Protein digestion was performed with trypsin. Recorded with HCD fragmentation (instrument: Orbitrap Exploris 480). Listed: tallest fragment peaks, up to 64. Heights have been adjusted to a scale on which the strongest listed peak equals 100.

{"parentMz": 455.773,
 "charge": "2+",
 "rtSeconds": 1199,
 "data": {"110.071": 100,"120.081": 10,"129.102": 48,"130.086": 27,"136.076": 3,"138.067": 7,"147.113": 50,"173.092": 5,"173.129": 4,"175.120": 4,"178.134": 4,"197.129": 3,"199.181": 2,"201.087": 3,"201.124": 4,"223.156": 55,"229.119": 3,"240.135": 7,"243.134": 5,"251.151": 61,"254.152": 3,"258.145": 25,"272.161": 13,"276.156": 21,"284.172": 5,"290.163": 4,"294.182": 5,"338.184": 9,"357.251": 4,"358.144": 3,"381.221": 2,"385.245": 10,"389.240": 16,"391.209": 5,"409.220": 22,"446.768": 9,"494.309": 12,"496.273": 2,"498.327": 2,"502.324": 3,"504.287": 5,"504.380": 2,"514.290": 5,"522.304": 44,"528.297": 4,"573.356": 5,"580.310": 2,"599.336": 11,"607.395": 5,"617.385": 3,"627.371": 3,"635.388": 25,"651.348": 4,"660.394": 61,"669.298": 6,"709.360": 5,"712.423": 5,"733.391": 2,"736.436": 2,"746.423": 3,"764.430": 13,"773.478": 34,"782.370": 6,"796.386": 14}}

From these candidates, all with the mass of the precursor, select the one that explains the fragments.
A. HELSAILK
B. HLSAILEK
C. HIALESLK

HLSAILEK (B).

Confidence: almost certain
Labelled peaks: 147.113 -> y1+ +K; 276.156 -> y2+ +E; 389.240 -> y3+ +L; 502.324 -> y4+ +I; 573.356 -> y5+ +A; 660.394 -> y6+ +S; 773.478 -> y7+ +L; 251.151 -> b2+ +HL; 338.184 -> b3+ +S; 409.220 -> b4+ +A; 522.304 -> b5+ +I; 635.388 -> b6+ +L; 764.430 -> b7+ +E; 129.102 -> y1-H2O+; 130.086 -> y1-NH3+; 258.145 -> y2-H2O+; 391.209 -> b4-H2O+; 746.423 -> b7-H2O+; 223.156 -> a2+; 494.309 -> a5+; 607.395 -> a6+; 736.436 -> a7+; 446.768 -> precursor-H2O++; 173.129 -> internal LS-CO; 201.124 -> internal LS; 243.134 -> internal LE; 254.152 -> internal LSA-H2O; 272.161 -> internal LSA; 385.245 -> internal LSAI; 110.071 -> imm(H)